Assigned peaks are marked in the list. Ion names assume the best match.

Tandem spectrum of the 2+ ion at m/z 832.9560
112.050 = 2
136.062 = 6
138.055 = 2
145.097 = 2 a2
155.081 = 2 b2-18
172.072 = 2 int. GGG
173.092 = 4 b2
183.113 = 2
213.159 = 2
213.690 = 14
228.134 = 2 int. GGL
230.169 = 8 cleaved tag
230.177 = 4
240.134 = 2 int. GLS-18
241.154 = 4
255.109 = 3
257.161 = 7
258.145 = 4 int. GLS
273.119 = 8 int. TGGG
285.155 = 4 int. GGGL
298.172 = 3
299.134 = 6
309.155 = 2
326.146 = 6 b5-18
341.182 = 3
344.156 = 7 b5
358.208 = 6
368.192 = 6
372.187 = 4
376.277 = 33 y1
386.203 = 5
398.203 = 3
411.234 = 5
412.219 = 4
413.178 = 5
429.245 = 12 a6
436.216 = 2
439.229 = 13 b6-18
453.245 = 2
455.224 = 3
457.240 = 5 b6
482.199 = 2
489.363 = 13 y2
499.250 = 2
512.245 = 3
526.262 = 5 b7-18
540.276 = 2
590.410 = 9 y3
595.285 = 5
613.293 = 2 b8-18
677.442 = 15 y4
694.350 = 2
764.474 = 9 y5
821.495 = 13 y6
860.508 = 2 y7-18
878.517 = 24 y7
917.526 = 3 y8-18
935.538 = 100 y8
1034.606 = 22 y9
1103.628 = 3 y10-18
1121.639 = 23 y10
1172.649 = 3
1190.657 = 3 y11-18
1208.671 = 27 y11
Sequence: ATGGGLSSVGGGSSTIK[TMT6plex] (confidence 99%)
Modifications: a TMT 6/10/11-plex tag on K17
Chemical formula: C66[13C]4H122N19[15N]O26
Precursor mass error: +1.8 ppm
Bond coverage: 13 of 16
From protein: Keratin, type II cytoskeletal 6B (KRT6B, P04259)

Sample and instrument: The biological source of the sample is Homo sapiens. Sample conditions: material: esophageal biopsy; multiplexed: Barrett's esophagus, paired adjacent normal and non-Barrett's control biopsies. Digestion protease: trypsin. Data acquired on Q Exactive HF-X. Fragment m/z values are singly charged equivalents where a charge could be assigned, and as recorded otherwise.